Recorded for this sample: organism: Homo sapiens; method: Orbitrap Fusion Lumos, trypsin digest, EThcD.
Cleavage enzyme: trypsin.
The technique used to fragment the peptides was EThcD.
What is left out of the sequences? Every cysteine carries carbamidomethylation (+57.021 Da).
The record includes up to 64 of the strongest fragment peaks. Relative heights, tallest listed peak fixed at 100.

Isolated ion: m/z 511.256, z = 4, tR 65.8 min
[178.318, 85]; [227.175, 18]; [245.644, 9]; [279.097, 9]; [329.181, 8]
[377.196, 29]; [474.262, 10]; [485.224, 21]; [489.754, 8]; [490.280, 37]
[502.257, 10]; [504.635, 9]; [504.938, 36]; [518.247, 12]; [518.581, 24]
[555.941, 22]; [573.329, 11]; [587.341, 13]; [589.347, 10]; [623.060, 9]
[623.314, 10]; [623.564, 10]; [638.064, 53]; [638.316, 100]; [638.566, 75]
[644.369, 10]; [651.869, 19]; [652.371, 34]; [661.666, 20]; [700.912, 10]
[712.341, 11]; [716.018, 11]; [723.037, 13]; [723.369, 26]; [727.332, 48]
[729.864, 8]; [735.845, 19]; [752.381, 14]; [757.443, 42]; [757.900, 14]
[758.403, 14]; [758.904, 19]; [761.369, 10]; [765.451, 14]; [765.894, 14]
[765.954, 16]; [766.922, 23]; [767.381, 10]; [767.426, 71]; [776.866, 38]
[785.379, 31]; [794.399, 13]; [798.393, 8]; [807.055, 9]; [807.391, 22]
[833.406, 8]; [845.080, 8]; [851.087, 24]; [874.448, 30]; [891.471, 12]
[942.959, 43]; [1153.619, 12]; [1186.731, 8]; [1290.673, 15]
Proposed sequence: YDKPVDRESAYEVLMAR
Match probability: 0.90
Elemental formula: C89H140N24O29S | Monoisotopic mass: 2040.9939 Da | Cleavages seen: 7 of 16 | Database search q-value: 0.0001 | Observed mass: 2040.995 Da
Peak annotations:
377.196	y3 +MAR
490.280	y4 +L
245.644	y4++
589.347	y5 +V
474.262	z4
573.329	z5 +V
712.341	z12++
279.097	b2 +YD
874.448	b7
727.332	b12++
485.224	b12+++
776.866	b13++ +V
518.247	b13+++
833.406	b14++ +L
555.941	b14+++
891.471	c7
735.845	c12++
785.379	c13++ +V
942.959	c16++ +LMA
761.369	y13-NH3++